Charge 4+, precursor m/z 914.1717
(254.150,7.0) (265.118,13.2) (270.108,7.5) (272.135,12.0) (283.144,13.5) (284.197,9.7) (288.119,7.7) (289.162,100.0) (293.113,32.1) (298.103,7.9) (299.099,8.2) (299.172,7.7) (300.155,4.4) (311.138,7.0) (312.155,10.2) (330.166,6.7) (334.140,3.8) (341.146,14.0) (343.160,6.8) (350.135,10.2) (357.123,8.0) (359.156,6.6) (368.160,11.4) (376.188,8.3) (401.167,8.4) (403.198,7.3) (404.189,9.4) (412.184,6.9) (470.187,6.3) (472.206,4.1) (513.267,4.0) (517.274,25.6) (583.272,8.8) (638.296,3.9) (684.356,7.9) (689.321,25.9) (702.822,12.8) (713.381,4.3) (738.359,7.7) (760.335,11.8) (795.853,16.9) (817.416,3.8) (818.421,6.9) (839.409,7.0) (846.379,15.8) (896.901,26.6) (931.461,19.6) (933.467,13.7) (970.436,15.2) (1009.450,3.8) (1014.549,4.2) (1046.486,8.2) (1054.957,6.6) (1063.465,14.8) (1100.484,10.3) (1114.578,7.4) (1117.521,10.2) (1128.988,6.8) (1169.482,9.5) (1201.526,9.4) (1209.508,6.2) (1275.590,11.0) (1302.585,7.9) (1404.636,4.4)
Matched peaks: 289.16 [y2], 404.19 [y3], 517.27 [y4], 689.32 [y6], 817.42 [y7], 931.46 [y8], 1046.49 [y9], 1117.52 [y10], 1275.59 [y12], 638.30 [y12^2], 1404.64 [y13], 702.82 [y13^2], 760.34 [y14^2], 795.85 [y15^2], 846.38 [y16^2], 896.90 [y17^2], 970.44 [y18^2], 1063.47 [y20^2], 284.20 [b3], 513.27 [b5], 713.38 [b7], 933.47 [b9], 272.14 [y2-NH3], 1054.96 [y20-NH3^2], 583.27 [b6-NH3], 265.12 [internal YE-CO], 270.11 [internal TAD-H2O], 283.14 [internal FY-CO], 288.12 [internal TAD], 293.11 [internal YE], 299.17 [internal AIN], 311.14 [internal FY], 334.14 [internal GEF], 343.16 [internal IND], 350.14 [internal YEG], 359.16 [internal EGTA], 368.16 [internal GFY], 401.17 [internal GDLD]
Matches:
  VAINDSLYGVGFYEGEFTTADEGTADNKGDLDNR | near certain, 99%
Monoisotopic mass: 3652.6441 Da | Error: +3.7 ppm | Protein's organism: Vibrio anguillarum | Observed mass: 3652.658 Da | Order taken from the database: V1-I3, N4-D5, S6-L7, Y8-G9, V10-E14, G15-E16, G23-T24, G29-D30, N33-R34

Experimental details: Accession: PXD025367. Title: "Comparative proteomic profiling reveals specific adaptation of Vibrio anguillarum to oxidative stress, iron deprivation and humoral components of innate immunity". Source organism: Vibrio anguillarum. The proteins had been digested by trypsin. Instrument = Q Exactive; fragmentation = HCD.